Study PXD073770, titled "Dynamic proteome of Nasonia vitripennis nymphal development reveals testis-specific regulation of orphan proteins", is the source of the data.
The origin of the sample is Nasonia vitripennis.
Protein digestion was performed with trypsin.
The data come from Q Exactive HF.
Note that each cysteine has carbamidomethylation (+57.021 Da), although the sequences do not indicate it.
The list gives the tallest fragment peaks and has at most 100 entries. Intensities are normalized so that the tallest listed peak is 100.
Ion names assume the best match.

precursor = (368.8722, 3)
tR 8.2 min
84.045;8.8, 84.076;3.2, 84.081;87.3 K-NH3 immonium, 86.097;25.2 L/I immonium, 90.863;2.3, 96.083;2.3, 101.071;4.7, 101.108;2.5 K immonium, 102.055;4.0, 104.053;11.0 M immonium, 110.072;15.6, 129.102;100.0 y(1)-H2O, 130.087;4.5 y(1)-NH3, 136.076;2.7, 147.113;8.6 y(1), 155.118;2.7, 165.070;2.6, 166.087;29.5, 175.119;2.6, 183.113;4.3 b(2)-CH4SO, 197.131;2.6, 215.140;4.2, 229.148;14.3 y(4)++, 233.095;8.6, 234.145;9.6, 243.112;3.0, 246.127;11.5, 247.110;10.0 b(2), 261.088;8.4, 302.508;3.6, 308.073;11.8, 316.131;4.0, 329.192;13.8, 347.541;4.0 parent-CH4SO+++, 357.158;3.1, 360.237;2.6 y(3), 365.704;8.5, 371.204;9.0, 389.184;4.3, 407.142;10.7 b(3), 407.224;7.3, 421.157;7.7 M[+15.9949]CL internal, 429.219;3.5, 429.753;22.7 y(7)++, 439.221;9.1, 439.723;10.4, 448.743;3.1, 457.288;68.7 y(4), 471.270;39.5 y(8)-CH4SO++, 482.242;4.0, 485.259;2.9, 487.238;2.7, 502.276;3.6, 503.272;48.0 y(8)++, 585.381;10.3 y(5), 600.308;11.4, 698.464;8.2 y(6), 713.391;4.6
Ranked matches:
- VM[+15.9949]CLKPGRK, 0.99
Modified residues: oxidation on M2
Elemental formula: C46H85N15O12S2
Theoretical neutral mass: 1103.5944 Da
Source protein: Large ribosomal subunit protein uL13 (100118263, A0A7M7LRT6)
Measured neutral mass: 1103.595 Da
Probable co-eluting peptide: KMEITQHSK (3+), giving y(2) 234.15, y(3) 371.20, b(3) 389.18, y(5) 600.31, y(6) 713.39